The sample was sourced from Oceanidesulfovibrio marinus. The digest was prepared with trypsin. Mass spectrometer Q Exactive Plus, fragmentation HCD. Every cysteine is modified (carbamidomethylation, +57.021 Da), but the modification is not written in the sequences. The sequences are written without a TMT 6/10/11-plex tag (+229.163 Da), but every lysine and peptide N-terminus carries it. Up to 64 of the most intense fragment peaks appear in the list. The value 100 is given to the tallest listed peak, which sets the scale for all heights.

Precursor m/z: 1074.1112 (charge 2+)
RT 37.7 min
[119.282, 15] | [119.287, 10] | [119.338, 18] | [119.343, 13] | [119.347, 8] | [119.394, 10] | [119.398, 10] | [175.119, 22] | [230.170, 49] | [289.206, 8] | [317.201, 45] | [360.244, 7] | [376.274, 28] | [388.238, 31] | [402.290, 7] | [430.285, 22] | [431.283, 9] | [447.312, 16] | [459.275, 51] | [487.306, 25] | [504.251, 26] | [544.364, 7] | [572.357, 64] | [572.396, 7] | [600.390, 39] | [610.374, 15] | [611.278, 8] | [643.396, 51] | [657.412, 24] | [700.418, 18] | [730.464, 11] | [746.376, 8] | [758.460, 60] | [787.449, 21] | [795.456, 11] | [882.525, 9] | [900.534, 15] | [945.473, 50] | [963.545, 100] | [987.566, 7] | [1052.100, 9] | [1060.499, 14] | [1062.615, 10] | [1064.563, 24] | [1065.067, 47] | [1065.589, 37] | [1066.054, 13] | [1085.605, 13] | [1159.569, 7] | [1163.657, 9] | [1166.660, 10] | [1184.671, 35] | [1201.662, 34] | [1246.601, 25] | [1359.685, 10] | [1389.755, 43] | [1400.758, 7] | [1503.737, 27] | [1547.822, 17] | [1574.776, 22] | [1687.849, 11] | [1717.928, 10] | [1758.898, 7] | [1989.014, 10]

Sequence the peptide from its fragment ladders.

Precursor m/z 1074.1112, charge 2+, neutral mass 2146.208 Da.

The y series is read from the C-terminus and starts from water plus a proton (19.018):
y1 376.274: +357.256 = K(+229.16)
y2 447.312: +71.038 = A
y3 610.374: +163.062 = Y
y5 795.456: +185.082 = possibly A + N, or G + Q
y7 963.545: +168.089 = possibly A + P
y8 1062.615: +99.070 = V
y9 1163.657: +101.042 = T
y11 1389.755: +226.098 = possibly E + P
y13 1547.822: +158.067 = possibly A + S, or G + T
y15 1717.928: +170.106 = possibly A + V, or G + L/I
What is left from the last y ion to MH+: 429.29 = possibly L/I + S, or T + V, after taking off the terminal +229.16

The b series goes from the N-terminus, and its starting value is a proton (1.007):
b1 317.201: +316.194 = S with the terminal +229.16
b2 430.285: +113.084 = L/I
b3 487.306: +57.021 = G
b4 600.390: +113.084 = L/I
b5 657.412: +57.022 = G
b6 758.460: +101.048 = T
b(n) 1085.605: +327.145 = an unread stretch
b(n) 1184.671: +99.066 = V

So far the sequence reads SLGLGT<gap 226.098>TV<gap 168.089><gap 185.082>YAK, with masses in place of the unread parts. Each L may be isoleucine.

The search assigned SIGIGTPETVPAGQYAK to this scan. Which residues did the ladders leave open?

226.098: PE, 226.095 by calculation
168.089: PA, 168.090 by calculation
185.082: GQ, 185.080 by calculation
Its calculated mass is 2146.204 Da, and the precursor gives 2146.208.

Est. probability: 0.99
Fragment matches: y1 (376.274) | y2 (447.312) | y3 (610.374) | y5 (795.456) | y7 (963.545) | y8 (1062.615) | y9 (1163.657) | y11 (1389.755) | y13 (1547.822) | y15 (1717.928) | b1 (317.201) | b2 (430.285) | b3 (487.306) | b4 (600.390) | b5 (657.412) | b6 (758.460) | b9 (1085.605) | b10 (1184.671) | b10-H2O (1166.660) | a1 (289.206) | a2 (402.290) | a4 (572.396) | a6 (730.464) | parent-NH3²⁺ (1065.589) | cleaved tag (230.170)